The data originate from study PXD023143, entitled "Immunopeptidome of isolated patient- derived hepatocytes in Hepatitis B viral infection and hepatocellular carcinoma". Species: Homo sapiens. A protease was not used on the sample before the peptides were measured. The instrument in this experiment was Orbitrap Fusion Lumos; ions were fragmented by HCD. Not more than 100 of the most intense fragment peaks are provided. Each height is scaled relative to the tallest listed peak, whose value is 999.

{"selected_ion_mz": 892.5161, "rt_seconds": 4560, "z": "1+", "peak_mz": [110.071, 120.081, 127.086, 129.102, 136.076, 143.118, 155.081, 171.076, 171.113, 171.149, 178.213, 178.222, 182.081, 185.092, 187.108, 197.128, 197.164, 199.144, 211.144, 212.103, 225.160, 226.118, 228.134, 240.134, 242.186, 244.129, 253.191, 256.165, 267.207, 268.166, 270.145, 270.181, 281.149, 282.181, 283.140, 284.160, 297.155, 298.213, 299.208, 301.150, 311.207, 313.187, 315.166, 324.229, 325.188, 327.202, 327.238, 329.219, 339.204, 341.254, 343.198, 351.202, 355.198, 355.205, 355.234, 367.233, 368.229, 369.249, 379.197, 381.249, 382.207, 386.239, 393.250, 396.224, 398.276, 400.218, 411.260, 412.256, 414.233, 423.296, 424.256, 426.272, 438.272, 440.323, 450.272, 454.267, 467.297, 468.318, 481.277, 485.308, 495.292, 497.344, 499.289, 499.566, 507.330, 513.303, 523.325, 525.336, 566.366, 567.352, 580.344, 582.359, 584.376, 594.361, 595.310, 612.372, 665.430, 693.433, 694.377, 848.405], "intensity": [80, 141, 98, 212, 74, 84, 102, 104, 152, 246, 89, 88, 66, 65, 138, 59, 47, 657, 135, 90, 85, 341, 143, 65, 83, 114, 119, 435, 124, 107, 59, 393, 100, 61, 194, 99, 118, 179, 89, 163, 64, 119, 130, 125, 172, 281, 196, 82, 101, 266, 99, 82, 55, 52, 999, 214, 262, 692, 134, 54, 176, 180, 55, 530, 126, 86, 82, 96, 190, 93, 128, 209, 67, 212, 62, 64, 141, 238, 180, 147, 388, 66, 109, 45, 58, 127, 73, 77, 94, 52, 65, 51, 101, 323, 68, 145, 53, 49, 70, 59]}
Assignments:
* 182.081 = y1
* 281.149 = y2
* 595.310 = y6
* 694.377 = y7
* 199.144 = b2
* 298.213 = b3
* 355.234 = b4
* 468.318 = b5
* 525.336 = b6
* 612.372 = b7
* 507.330 = b6-18
* 594.361 = b7-18
* 693.433 = b8-18
* 171.149 = a2
* 327.238 = a4
* 440.323 = a5
* 497.344 = a6
* 584.376 = a7
* 226.118 = internal GSV-18
* 228.134 = internal GIG
* 244.129 = internal GSV
* 256.165 = internal VVG
* 270.181 = internal VGI
* 315.166 = internal GIGS
* 327.202 = internal VGIG
* 369.249 = internal VVGI
* 136.076 = Y immonium
Interpretation: VVVGIGSVY
Certainty: 99%
Mods: none | Chemical formula: C42H69N9O12 | Calculated monoisotopic mass: 891.5066 Da | Error: +2.5 ppm | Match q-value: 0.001 | Source protein: Alkaline ceramidase 2 (ACER2, Q5QJU3) | Organism: Homo sapiens | Neutral mass: 891.509 Da | Order not fixed by the main ion series: none